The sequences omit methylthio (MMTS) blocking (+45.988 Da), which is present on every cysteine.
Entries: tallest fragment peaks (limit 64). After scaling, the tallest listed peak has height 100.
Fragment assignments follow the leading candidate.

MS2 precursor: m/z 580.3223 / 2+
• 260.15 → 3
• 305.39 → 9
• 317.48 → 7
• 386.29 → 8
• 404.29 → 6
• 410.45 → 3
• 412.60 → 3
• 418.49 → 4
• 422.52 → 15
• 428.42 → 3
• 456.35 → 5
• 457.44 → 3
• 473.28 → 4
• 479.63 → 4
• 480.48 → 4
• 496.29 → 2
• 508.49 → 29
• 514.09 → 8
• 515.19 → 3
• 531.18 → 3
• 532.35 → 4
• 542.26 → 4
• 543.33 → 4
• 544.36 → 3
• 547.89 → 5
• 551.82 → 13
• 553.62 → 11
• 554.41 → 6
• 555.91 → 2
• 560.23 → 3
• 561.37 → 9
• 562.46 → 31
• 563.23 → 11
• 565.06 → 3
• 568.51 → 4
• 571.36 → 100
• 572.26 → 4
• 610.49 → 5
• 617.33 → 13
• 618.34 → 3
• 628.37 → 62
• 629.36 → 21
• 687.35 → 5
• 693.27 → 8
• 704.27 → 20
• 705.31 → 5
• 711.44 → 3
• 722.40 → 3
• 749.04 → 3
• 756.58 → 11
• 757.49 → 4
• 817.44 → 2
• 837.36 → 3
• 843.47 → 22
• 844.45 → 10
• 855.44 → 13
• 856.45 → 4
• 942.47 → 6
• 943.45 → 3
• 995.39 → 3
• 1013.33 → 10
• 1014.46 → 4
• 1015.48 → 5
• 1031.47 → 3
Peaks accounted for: 571.36 is precursor-H2O++; 628.37 is y6+; 508.49 is y10++; 843.47 is y8+; 422.52 is y8++; 855.44 is b9+; 551.82 is y11++; 756.58 is y7+; 844.45 is y8+ 13C; 1013.33 is b11+; 305.39 is y3+; 386.29 is b5-H2O+; 942.47 is b10+; 404.29 is b5+; 610.49 is y6-H2O+; 1015.48 is y10+; 532.35 is b6+; 856.45 is b9+ 13C; 757.49 is y7+ 13C; 1014.46 is b11+ 13C; 418.49 is y4+; 943.45 is b10+ 13C
Plausible peptides:
#1 GSGDSKPLLSAK [confident, 99%]
Theoretical neutral mass: 1158.6245 Da
Mass error: +4.8 ppm
Explained intensity: 58%
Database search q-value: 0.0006
From protein: MICOS complex subunit MIC60 (BEMITA_LOCUS7038, A0A9P0ABB7)
Residues: 148-159
Precursor neutral mass: 1158.630 Da

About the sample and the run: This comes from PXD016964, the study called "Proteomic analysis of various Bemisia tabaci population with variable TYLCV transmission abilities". The sample derives from Bemisia tabaci. The sample: material: whole adult insects; medium: cotton seedlings. Peptides were generated by digestion with trypsin. Run on LTQ Orbitrap Velos. MS2 resolution: low (0.5 m/z tolerance).